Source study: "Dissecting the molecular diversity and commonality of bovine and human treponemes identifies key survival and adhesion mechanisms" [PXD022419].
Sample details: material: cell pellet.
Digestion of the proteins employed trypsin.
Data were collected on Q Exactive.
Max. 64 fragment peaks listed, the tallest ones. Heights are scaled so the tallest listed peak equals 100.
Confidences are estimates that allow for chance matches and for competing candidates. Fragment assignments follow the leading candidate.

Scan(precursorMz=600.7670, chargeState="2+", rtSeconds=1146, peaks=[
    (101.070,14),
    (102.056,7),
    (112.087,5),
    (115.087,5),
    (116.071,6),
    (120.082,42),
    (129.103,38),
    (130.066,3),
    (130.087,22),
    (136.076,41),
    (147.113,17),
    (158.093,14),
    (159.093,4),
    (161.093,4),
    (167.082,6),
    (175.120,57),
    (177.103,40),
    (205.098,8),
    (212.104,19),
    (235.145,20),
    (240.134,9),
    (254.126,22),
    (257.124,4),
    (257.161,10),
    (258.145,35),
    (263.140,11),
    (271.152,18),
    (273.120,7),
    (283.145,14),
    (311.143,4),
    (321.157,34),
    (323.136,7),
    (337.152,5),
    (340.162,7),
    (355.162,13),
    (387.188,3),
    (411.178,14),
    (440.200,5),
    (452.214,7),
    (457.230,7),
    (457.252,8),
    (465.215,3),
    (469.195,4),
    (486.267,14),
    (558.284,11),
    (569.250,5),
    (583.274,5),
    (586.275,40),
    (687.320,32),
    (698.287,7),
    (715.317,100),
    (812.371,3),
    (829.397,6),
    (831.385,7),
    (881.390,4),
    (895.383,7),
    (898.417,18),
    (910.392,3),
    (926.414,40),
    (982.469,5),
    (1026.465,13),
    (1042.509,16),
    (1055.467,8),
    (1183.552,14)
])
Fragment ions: [(101.070, "immonium Q"), (102.056, "immonium E"), (120.082, "immonium F"), (129.103, "y1-18"), (130.087, "y1-17"), (147.113, "y1"), (177.103, "a2"), (205.098, "b2"), (258.145, "y2-18"), (340.162, "y5^2"), (387.188, "y3-17"), (831.385, "y7-64"), (895.383, "y7")]
First choice: GFTSEM[+15.9949]QQEK, probability 90%
Modified residues: oxidation on M6
Chemical formula: C49H77N13O20S
Error: +5.5 ppm
Intensity explained: 25%
Bond coverage: 4 of 9
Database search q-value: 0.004
Protein: TFIIB-type zinc ribbon-containing protein (HMPREF9195_02069, A0AA87NPD7)
Location: 168-177
Precursor neutral mass: 1199.519 Da
Another precursor seems to contribute: NRWEEPNQK/2 at m/z 600.79, with b2 271.152, b3 457.230, y4 486.267, b4 586.275, b5 715.317, b6 812.371, b7 926.414